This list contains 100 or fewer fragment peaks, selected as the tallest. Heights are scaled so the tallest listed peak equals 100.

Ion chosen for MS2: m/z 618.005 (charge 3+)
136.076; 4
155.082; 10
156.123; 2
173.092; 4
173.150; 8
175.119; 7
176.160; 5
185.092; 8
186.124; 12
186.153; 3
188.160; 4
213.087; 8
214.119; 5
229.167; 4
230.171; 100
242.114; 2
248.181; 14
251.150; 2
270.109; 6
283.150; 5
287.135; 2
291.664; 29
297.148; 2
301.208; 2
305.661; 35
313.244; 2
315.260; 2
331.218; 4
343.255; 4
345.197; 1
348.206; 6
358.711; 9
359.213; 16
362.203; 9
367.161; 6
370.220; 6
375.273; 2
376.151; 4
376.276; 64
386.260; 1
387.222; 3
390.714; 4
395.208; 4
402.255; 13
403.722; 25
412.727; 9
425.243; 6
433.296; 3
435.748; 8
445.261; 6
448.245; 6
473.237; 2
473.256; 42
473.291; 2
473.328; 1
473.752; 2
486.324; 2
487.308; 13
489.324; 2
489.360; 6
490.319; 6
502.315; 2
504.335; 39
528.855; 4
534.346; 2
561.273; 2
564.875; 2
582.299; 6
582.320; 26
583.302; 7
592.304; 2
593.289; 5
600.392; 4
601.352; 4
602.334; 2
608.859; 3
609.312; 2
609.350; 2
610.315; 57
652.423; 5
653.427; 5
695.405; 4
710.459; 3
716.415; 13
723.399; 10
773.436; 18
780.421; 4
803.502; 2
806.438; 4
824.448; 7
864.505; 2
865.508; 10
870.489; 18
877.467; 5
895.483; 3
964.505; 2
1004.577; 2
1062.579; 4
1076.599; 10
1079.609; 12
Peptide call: [+229.1629]-ENHLTASPGPDQK[+229.1629]
Match confidence: 99%
PTMs: a TMT 6/10/11-plex tag on the N-terminus and a TMT 6/10/11-plex tag on K13; Elemental formula: C74[13C]8H132N20[15N]2O26; Theoretical neutral mass: 1850.9892 Da; Observed mass: 1850.993 Da; Order not fixed by the main ion series: P10-D11
Fragment ions:
230.17 intact tag
376.28 y1
610.32 b3
473.26 b2
504.34 y2
305.66 b3 2+
582.32 a3
403.72 b5-H2O 2+
773.44 y5
870.49 y6
359.21 b1
716.42 y4
487.31 y2-NH3
155.08 internal PG
723.40 b4
358.71 y4 2+
362.20 b4 2+
412.73 b5 2+
435.75 y6 2+
213.09 internal PD
185.09 internal SP
824.45 b5
448.25 b6 2+
445.26 a2
270.11 internal GPD
367.16 internal PGPD
877.47 b6-H2O
593.29 b3-NH3
601.35 y3-H2O
331.22 a1
806.44 b5-H2O
173.09 internal TA
695.41 a4
387.22 y5 2+
895.48 b6
964.51 b7-H2O
486.32 y2-H2O
602.33 y3-NH3
251.15 internal HL
242.11 internal SPG
297.15 b3-NH3 2+
592.30 b3-H2O

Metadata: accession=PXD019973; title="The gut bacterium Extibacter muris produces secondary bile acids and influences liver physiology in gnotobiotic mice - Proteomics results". This one is from Mus musculus. Recorded for this sample: material: liver. The proteins were cleaved with trypsin. Instrument = Q Exactive HF.